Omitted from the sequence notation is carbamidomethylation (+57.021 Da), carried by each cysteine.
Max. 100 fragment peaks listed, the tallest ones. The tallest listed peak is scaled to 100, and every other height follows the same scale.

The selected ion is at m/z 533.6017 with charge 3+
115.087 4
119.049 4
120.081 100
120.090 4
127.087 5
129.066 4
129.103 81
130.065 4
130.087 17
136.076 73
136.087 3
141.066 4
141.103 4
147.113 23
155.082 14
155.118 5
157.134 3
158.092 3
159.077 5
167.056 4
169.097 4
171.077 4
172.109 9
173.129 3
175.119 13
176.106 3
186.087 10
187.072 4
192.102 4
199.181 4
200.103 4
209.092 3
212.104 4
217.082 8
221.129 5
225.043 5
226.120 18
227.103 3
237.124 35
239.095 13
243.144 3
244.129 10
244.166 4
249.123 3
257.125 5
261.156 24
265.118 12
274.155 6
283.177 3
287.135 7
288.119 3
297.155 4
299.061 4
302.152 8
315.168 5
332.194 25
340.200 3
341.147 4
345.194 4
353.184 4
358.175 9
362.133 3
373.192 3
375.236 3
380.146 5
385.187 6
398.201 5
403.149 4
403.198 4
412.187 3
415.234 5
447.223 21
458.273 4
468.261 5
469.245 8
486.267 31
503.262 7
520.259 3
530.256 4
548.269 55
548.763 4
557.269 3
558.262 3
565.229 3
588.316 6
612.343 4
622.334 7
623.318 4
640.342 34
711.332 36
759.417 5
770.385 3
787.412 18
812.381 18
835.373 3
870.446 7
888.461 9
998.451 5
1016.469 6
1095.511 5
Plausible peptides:
1. KTGQAPGFTYTDANK - 99%
Modified residues: none
Elemental formula: C70H107N19O24
Calculated monoisotopic mass: 1597.7736 Da
Mass error: +6.0 ppm
Intensity explained: 83%
Bonds covered: 11 of 14
Precursor neutral mass: 1597.783 Da
Assignments:
120.081	imm(F)
127.087	internal PG-CO
129.103	y1-H2O
130.087	y1-NH3
136.076	imm(Y)
141.066	internal TG-H2O
141.103	internal AP-CO
147.113	y1
155.082	internal PG
158.092	internal GQ-CO
159.077	internal TG
169.097	internal AP
172.109	internal QA-CO
186.087	internal GQ
187.072	internal DA
200.103	internal QA
217.082	internal TD
221.129	internal FT-CO
226.120	internal APG
237.124	internal TY-CO
243.144	y2-H2O
244.129	y2-NH3
249.123	internal FT
257.125	internal GQA
261.156	y2
265.118	internal TY
287.135	internal TGQ
288.119	internal TDA
297.155	internal QAP
302.152	internal PGF
315.168	y3-NH3
332.194	y3
358.175	internal TGQA
362.133	internal YTD-H2O
380.146	internal YTD
398.201	b4-NH3
403.198	internal PGFT
412.187	internal FTY
415.234	b4
447.223	y4
458.273	a5
468.261	b5-H2O
469.245	b5-NH3
486.267	b5
530.256	y5-H2O
548.269	y5
557.269	y10 2+
622.334	b7-H2O
623.318	b7-NH3
640.342	b7
711.332	y6
759.417	a8
770.385	b8-NH3
787.412	b8
812.381	y7
870.446	b9-H2O
888.461	b9
998.451	y9-H2O
1016.469	y9
1095.511	y10-H2O

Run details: The sample: material: dried whole insect powder. Digested with trypsin. The measurements were made on Q Exactive HF.